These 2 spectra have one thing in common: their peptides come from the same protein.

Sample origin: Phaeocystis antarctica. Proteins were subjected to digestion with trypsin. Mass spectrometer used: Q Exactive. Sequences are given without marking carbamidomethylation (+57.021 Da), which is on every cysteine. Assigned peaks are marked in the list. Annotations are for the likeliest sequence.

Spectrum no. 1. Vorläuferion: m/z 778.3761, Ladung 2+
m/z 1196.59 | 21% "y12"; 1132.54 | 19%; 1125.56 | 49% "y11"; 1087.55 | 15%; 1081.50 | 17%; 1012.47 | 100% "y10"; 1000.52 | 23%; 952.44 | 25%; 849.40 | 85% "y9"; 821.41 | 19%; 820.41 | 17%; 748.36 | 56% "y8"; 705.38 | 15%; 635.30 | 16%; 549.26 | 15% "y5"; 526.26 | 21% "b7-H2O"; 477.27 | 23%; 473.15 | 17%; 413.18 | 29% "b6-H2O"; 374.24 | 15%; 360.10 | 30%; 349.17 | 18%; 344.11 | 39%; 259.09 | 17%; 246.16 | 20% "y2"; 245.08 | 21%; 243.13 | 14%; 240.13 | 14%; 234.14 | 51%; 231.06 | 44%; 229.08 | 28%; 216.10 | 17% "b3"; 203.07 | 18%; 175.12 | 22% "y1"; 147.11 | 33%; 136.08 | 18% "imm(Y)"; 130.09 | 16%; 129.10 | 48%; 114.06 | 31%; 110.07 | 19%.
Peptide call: GGTGSALYTGAASSEAR, 90%

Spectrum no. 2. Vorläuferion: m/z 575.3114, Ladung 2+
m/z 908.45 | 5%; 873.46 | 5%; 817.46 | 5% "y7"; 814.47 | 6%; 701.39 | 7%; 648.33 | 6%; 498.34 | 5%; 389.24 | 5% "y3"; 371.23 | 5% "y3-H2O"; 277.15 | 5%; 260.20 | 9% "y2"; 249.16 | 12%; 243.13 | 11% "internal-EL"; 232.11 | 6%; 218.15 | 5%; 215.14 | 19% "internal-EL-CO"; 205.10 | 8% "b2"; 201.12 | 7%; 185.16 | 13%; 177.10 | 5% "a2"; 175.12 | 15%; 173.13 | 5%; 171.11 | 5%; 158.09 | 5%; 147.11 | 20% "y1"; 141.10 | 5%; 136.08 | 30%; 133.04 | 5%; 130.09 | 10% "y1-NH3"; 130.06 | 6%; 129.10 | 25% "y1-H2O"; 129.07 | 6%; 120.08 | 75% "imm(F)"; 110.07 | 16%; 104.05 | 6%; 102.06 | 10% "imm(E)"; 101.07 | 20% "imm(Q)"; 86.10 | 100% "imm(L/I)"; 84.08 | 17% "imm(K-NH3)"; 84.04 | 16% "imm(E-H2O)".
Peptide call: FGQSELVELK, 99%

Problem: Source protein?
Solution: RRM domain-containing protein (PANT1444_LOCUS3786, A0A7S0E5N5).

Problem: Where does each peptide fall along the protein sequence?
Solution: FGQSELVELK (95-104), GGTGSALYTGAASSEAR (343-359).

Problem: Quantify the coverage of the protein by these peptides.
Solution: 27 of 373 amino acid residues (7%).